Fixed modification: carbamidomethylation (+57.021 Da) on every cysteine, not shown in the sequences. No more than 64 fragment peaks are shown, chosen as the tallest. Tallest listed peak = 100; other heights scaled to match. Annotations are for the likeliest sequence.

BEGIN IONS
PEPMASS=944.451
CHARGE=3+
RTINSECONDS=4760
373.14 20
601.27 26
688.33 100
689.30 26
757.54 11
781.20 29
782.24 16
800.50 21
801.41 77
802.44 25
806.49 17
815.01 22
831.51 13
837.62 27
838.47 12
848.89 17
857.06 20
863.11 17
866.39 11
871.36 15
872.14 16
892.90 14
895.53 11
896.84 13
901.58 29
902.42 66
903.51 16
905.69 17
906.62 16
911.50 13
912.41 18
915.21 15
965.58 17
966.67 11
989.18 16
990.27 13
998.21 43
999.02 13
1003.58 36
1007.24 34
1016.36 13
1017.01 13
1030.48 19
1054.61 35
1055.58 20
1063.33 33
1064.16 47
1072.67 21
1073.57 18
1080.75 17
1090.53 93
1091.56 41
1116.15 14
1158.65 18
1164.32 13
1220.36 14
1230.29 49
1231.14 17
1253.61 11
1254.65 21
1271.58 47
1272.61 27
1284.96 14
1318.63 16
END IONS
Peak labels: y6 688.33 | y10 1090.53 | y7 801.41 | y8 902.42 | b22++ 1230.29 | b11 1271.58 | y10 isotope 1091.56 | y9 1003.58 | b18-H2O++ 1007.24 | y14++ 781.20 | y16++ 901.58 | y15++ 837.62 | b11 isotope 1272.61 | y5 601.27 | y6 isotope 689.30 | y7 isotope 802.44 | b14++ 815.01 | b7 800.50 | b19++ 1072.67 | y3 373.14 | b9 1030.48 | b10 1158.65 | b8-NH3 912.41 | y19++ 1080.75 | b17++ 965.58 | y8 isotope 903.51 | y12 1318.63 | b15++ 871.36 | b16++ 915.21 | b20++ 1116.15 | y18++ or b18++ 1016.36 | b13++ 757.54 | b11-H2O 1253.61
Rank 1: N[Deamidated]LENSLQETQINQDISTTISNNPEK
Est. probability: 0.60
Lower-ranked matches: NLEN[Deamidated]SLQETQINQDISTTISNNPEK (prob. 0.20); NLENSLQ[Deamidated]ETQINQDISTTISNNPEK (prob. 0.05)
Positional isomers that this scan does not fully resolve.

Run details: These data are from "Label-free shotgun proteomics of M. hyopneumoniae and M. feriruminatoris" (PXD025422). Organisms in this study: Mesomycoplasma hyopneumoniae 232 and Mycoplasma feriruminatoris. Experimental condition: strain: 232; material: cells; medium: Hayflick medium without glucose with 0.5% sodium pyruvate; time: 48 h growth. Peptides were generated by digestion with trypsin. Acquisition details: instrument LTQ Orbitrap Velos, fragmentation CID. MS2 resolution: low (0.5 m/z tolerance).